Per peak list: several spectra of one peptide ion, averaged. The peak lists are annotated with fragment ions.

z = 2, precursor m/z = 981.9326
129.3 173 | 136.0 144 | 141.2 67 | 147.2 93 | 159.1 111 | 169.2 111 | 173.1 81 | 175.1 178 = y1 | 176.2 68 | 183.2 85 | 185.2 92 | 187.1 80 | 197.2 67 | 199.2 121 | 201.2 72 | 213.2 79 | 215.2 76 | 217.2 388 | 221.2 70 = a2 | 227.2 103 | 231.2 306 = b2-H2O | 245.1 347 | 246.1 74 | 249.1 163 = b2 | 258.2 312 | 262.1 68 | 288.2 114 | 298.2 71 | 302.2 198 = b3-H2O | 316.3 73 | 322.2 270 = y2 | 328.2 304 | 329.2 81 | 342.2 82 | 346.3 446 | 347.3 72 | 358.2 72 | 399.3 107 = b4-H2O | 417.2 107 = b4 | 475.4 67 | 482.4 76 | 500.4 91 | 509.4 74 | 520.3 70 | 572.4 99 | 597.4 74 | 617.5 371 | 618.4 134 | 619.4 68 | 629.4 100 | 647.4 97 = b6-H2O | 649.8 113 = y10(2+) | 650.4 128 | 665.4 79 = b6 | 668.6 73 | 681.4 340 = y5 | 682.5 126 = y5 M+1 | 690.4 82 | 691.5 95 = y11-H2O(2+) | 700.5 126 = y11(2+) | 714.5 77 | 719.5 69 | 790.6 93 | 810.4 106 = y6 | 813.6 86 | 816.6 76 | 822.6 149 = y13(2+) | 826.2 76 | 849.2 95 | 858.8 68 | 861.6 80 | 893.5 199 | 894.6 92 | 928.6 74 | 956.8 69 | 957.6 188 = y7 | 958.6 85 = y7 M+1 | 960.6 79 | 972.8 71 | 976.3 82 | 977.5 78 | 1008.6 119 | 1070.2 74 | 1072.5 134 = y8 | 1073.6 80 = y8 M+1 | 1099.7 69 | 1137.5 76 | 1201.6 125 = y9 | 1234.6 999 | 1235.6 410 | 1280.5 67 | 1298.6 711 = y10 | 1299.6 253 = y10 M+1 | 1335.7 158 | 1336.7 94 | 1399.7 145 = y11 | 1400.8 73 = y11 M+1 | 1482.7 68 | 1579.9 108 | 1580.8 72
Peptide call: FTAPFTPEDFEPFDM(ox)R [99%]
PTMs: oxidation on M15
Chemical formula: C91H123N19O28S
Monoisotopic mass: 1961.8506 Da
Protein: Deoxymugineic acid synthase 1 (DMAS1, B4F9A4)
Position in protein: 122-137
Organism: Zea mays
Order not fixed by the main ion series: F1-T2, P12-D14

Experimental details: The sample under study is from Zea mays. Fragmentation used: HCD. Fragment tolerance: 0.5 m/z.